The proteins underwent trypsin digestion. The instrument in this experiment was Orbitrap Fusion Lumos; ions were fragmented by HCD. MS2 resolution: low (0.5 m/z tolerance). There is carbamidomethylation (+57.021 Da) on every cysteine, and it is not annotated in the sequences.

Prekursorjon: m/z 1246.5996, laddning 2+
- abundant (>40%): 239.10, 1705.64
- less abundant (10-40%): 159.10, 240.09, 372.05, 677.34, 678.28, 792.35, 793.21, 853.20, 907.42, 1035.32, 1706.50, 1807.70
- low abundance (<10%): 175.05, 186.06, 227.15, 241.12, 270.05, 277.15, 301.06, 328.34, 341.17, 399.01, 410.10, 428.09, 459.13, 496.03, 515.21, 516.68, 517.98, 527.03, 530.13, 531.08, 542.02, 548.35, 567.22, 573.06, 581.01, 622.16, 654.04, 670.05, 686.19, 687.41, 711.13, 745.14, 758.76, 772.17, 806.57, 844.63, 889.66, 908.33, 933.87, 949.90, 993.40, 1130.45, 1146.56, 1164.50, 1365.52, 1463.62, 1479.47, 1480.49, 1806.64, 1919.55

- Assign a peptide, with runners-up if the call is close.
  ANWSNITPENSNEKDDEFIIR (confidence 0.99)

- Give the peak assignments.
  175.05 = y(1) | 548.35 = y(4) | 677.34 = y(5) | 792.35 = y(6) | 907.42 = y(7) | 1035.32 = y(8) | 1164.50 = y(9) | 1365.52 = y(11) | 1479.47 = y(12) | 1705.64 = y(14) | 853.20 = y(14)++ | 1806.64 = y(15) | 186.06 = b(2) | 372.05 = b(3) | 459.13 = b(4) | 573.06 = b(5) | 686.19 = b(6) | 270.05 = y(2)-H2O | 530.13 = y(4)-H2O | 531.08 = y(4)-NH3 | 1146.56 = y(9)-H2O | 159.10 = imm(W) | 678.28 = y(5) M+1 | 793.21 = y(6) M+1 | 908.33 = y(7) M+1 | 1480.49 = y(12) M+1 | 1706.50 = y(14) M+1

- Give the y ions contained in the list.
  y1, y4, y5, y6, y7, y8, y9, y11, y12, y14 and y15.

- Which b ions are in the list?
  b2, b3, b4, b5 and b6.

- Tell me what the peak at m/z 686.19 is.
  It is b(6) at m/z 686.19: the first 6 residues (ANWSNI), charge 1+.